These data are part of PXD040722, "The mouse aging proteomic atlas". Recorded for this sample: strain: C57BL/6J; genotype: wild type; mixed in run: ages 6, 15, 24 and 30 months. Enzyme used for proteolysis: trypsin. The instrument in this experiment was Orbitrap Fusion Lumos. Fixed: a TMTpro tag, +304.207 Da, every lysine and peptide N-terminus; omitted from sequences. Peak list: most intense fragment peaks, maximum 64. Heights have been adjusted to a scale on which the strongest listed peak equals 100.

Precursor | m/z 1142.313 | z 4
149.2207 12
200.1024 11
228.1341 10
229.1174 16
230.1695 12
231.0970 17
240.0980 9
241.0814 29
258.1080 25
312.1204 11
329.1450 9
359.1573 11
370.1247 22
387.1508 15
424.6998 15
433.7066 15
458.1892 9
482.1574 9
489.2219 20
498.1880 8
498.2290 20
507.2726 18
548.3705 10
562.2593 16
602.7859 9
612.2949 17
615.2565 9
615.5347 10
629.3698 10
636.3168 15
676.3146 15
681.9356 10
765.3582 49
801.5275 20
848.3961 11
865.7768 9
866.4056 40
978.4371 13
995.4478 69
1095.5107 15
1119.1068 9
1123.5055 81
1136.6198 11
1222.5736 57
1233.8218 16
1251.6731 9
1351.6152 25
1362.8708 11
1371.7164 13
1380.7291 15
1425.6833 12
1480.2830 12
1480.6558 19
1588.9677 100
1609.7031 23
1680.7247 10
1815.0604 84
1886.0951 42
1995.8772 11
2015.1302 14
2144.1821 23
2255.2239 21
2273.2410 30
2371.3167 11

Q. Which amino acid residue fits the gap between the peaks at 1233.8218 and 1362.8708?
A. The two peaks differ by 129.0490; this matches glutamate (E), residue mass 129.0426.

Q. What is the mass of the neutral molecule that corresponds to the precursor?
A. 4565.223 Da, i.e. (m/z − 1.00728) × 4.

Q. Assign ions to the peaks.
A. 548.37 is y2+; 801.53 is y4+; 1233.82 is y5+; 1362.87 is y6+; 681.94 is y6++; 1588.97 is y8+; 1815.06 is y10+; 1886.10 is y11+; 629.37 is y11+++; 2015.13 is y12+; 2144.18 is y13+; 1136.62 is y14++; 2371.32 is y15+; 507.27 is b2+; 636.32 is b3+; 765.36 is b4+; 866.41 is b5+; 995.45 is b6+; 1123.51 is b7+; 1222.57 is b8+; 1351.62 is b9+; 1480.66 is b10+; 1609.70 is b11+; 1680.72 is b12+; 2255.22 is y14-NH3+; 848.40 is b5-H2O+; 1095.51 is a7+; 200.10 is int(AQ); 228.13 is int(QV); 229.12 is int(VE); 231.10 is int(ET); 240.10 is int(EQ-H2O); 258.11 is int(EQ); 329.15 is int(EAQ); 359.16 is int(TEQ); 387.15 is int(QEE); 458.19 is int(EEAQ)

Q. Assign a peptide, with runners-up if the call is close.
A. SDEETEQVEEEAQEEEVQEEAPEPEEKPRPK - 99%

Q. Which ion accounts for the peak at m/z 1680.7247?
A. The peak at m/z 1680.7247 belongs to b12+, i.e. the first 12 residues (SDEETEQVEEEA), charge 1+.

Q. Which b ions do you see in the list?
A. b2, b3, b4, b5, b6, b7, b8, b9, b10, b11 and b12.